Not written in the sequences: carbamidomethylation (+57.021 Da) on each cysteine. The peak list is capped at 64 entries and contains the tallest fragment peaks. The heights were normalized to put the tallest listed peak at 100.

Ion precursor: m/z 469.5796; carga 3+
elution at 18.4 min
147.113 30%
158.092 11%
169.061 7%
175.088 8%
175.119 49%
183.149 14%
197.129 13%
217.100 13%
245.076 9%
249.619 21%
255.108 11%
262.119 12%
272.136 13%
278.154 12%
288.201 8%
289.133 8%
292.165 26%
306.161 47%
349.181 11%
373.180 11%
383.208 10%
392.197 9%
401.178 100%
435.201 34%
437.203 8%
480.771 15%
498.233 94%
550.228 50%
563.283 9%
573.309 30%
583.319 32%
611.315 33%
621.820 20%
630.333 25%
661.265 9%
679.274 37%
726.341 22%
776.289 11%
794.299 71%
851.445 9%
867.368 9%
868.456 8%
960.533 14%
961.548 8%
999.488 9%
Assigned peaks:
ion	m/z
y10^2	573.309
y1	147.113
y11^2	630.333
y11-17^2	621.820
y8^2	480.771
y8	960.533
y2	278.154
b2	262.119
y3	392.197
Top hit: FNGQTTRPINMK
Estimated confidence: very strong, 99%
Competing matches: none close
Modifications: none | Calculated monoisotopic mass: 1405.7136 Da | Precursor mass error: +2.4 ppm | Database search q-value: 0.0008 | Order not shown by the fragments: G3-Q4, T5-I9
Probably co-isolated: DREPIDEDEMR, charge 3, m/z 468.88; its peaks: y1 175.119, b2 272.136, y2 306.161, b3 401.178, y3 435.201, b4 498.233, y4 550.228, b5 611.315, y5 679.274, b6 726.341, y6 794.299

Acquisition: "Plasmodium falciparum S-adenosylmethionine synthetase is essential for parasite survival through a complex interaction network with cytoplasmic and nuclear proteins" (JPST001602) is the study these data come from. The study characterises S-adenosylmethionine synthetase (PfSAMS) of Plasmodium falciparum with a conditional knockdown and proximity-dependent biotin identification (BioID). Parasite lines expressing PfSAMS fused to GFP-BirA were biotin-labelled, and biotinylated proteins from schizonts or gametocytes were enriched on streptavidin and compared with controls to define the PfSAMS interaction network. Recorded for this sample: organism: Plasmodium falciparum; strain: NF54; extract: streptavidin pull-down of biotinylated proteins; method: nanoLC-MS/MS Orbitrap Exploris 480 DDA positive mode. Proteins were digested with trypsin. Fragmentation mode: HCD.